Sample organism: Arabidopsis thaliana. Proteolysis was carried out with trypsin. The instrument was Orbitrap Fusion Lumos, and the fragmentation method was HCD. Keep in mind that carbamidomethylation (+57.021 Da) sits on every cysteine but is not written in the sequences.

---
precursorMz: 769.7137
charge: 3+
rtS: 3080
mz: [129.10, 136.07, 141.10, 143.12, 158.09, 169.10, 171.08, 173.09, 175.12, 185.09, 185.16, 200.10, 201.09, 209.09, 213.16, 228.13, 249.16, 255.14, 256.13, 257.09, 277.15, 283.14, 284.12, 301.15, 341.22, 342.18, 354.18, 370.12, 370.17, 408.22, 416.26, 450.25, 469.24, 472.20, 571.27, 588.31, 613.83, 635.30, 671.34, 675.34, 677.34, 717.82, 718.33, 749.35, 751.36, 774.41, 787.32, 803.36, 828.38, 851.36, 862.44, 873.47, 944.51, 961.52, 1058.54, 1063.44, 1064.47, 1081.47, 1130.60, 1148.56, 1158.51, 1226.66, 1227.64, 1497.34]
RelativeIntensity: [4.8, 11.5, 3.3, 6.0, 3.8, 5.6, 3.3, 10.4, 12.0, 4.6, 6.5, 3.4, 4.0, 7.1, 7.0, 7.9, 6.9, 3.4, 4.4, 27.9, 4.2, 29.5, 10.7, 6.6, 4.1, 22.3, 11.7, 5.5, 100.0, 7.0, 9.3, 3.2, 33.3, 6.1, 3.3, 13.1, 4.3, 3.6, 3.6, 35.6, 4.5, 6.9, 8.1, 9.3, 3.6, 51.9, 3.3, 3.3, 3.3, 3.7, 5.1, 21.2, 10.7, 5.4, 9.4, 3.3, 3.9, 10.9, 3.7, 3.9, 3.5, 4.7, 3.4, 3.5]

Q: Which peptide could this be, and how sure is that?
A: YLDKDNSSSAPANAVVSGDQIR
Est. probability: 99%

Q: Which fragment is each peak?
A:
ion	m/z
y1+	175.12
y3+	416.26
y5+	588.31
y6+	675.34
y7+	774.41
y8+	873.47
y9+	944.51
y10+	1058.54
y12+	1226.66
y12++	613.83
b2+	277.15
b5+	635.30
b6+	749.35
b10+	1081.47
b14++	717.82
y1-NH3+	158.09
a2+	249.16
SAP internal	256.13
PAN internal	283.14
APAN internal	354.18
imm Y	136.07
b14++ 13C	718.33

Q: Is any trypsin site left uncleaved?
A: 1 altogether: after K4.

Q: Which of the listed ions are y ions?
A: y1, y3, y5, y6, y7, y8, y9, y10 and y12.